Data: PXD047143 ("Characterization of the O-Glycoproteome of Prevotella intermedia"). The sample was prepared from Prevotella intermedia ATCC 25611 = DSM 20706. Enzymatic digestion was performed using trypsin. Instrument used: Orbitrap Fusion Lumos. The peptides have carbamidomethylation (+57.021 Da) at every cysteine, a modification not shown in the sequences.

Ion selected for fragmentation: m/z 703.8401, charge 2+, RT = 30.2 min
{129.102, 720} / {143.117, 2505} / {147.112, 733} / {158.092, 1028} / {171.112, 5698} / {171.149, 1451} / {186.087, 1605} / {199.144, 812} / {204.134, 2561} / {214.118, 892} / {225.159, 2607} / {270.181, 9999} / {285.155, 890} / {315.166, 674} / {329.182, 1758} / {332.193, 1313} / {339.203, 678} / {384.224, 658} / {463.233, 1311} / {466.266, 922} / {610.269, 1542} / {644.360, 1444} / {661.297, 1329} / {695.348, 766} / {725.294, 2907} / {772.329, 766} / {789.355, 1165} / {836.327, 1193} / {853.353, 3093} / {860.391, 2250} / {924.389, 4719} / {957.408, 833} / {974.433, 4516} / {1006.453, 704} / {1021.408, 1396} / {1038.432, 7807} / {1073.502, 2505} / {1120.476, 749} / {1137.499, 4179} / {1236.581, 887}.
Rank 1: GLVVNAQDM(+15.99)MQGK
Confidence in the match: high
Close rivals: none found
Precursor error: -2.6 ppm
Bond coverage: 11 of 12
Interpreted peaks: b3 at 270.181 | y9 at 1038.432 | b2 at 171.112 | y8 at 924.389 | y9-CH4SO at 974.433 | y10 at 1137.499 | y7 at 853.353 | y6 at 725.294 | y2 at 204.134 | a2 at 143.117 | y10-CH4SO at 1073.502 | y8-CH4SO at 860.391 | int NA at 186.087 | y5 at 610.269 | int VV-CO at 171.149 | y9-NH3 at 1021.408 | y6-CH4SO at 661.297 | y3 at 332.193 | y4 at 463.233 | y7-NH3 at 836.327 | y7-CH4SO at 789.355 | int NA-CO at 158.092 | b5-NH3 at 466.266 | int VN at 214.118 | int VNA at 285.155 | int VV at 199.144 | y10-NH3 at 1120.476 | y1 at 147.112 | y1-H2O at 129.102 | y3-NH3 at 315.166 | int VVNA at 384.224